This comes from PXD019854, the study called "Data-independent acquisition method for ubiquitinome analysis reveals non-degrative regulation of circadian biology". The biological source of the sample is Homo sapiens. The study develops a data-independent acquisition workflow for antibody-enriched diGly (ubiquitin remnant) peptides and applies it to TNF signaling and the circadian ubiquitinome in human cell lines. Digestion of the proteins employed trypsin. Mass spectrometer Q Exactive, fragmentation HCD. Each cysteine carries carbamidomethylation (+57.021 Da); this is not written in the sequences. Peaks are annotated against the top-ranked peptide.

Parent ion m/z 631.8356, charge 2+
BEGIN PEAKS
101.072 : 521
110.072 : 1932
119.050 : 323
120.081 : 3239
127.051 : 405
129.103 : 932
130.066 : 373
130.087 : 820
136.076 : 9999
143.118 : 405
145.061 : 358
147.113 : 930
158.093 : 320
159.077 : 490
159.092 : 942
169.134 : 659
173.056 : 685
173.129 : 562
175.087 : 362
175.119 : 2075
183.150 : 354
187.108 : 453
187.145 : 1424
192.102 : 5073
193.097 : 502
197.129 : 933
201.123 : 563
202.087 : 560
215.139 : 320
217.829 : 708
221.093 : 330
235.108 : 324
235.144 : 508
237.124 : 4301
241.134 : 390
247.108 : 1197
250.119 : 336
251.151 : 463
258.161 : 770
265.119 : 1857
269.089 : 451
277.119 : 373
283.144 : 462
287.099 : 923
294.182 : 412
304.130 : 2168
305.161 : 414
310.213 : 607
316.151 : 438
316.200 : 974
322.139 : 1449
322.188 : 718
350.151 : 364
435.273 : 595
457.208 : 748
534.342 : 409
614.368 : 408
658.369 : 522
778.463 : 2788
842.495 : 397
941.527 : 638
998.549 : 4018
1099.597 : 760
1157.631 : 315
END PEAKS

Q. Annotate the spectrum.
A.
F immonium	120.08
Y immonium	136.08
y1-NH3	158.09
internal TG	159.08
internal PV-CO	169.13
y1	175.12
internal GY-CO	193.10
internal PV	197.13
internal GY	221.09
a2	237.12
b2-H2O	247.11
b2	265.12
b3-H2O	304.13
y2-NH3	305.16
internal PVI	310.21
y5++	316.20
b3	322.14
y2	322.19
y3	435.27
y4	534.34
y5-NH3	614.37
y6	778.46
y7	941.53
y8	998.55
y9	1099.60

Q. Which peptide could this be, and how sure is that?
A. YTGYFPVIFR
Reliability: very high

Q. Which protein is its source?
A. Melanoma-associated antigen C1 (MAGEC1, O60732), residues 942 to 951.

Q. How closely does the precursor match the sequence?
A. +5.6 ppm, based on a calculated m/z of 631.8320.

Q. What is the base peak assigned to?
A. At m/z 136.076: Y immonium, corresponding to the immonium ion of tyrosine.